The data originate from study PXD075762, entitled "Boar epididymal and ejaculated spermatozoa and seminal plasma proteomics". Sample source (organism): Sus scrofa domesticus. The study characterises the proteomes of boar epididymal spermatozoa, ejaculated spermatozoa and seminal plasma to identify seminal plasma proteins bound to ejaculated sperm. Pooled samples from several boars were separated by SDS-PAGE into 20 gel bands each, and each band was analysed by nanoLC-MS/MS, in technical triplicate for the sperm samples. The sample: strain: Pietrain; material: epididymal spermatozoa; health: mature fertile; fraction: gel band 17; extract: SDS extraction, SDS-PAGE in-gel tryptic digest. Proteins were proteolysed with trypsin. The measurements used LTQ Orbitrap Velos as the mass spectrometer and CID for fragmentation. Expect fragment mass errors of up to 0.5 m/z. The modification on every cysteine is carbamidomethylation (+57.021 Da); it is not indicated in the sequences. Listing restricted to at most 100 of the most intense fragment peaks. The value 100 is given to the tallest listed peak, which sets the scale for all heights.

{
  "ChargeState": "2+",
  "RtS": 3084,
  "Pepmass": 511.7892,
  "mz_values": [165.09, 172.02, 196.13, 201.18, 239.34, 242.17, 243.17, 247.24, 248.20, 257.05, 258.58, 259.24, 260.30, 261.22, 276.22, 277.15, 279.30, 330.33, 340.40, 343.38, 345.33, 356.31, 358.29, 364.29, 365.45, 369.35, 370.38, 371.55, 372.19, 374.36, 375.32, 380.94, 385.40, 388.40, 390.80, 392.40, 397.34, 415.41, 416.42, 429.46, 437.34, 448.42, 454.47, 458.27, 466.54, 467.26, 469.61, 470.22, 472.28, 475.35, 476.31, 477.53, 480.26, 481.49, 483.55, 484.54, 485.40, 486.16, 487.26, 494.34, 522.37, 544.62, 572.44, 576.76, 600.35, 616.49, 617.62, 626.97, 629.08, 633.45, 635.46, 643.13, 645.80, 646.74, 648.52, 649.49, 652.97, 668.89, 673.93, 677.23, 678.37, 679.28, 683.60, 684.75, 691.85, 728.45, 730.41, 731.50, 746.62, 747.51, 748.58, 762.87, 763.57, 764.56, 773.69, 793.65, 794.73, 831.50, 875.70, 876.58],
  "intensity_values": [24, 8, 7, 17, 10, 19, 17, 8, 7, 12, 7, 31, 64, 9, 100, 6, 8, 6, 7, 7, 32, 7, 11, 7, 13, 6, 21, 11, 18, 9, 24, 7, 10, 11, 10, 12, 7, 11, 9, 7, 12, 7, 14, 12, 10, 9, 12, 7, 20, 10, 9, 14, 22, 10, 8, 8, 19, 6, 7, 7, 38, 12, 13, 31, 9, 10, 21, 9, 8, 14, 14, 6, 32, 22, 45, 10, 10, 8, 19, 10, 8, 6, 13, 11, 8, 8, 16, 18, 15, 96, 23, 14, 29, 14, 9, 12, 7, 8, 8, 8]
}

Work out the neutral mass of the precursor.
Take the m/z, subtract 1.00728, multiply what remains by 2, and you get 1021.564 Da.

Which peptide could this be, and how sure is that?
FQVM[Oxidation]IQKL (confidence 0.99)

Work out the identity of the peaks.
| m/z | ion |
|---|---|
| 259.24 | b2-NH3 |
| 260.30 | y2 |
| 276.22 | b2 |
| 358.29 | b3-NH3 |
| 370.38 | y3-H2O |
| 374.36 | y6(2+) |
| 375.32 | b3 |
| 388.40 | y3 |
| 494.34 | a4 |
| 522.37 | b4 |
| 635.46 | b5 |
| 648.52 | y5 |
| 649.49 | y5+i |
| 747.51 | y6 |
| 748.58 | y6+i |
| 763.57 | b6 |
| 764.56 | b6+i |
| 875.70 | y7 |

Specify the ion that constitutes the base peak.
Identity of m/z 276.22: b2 - the first 2 residues (FQ), charge 1+.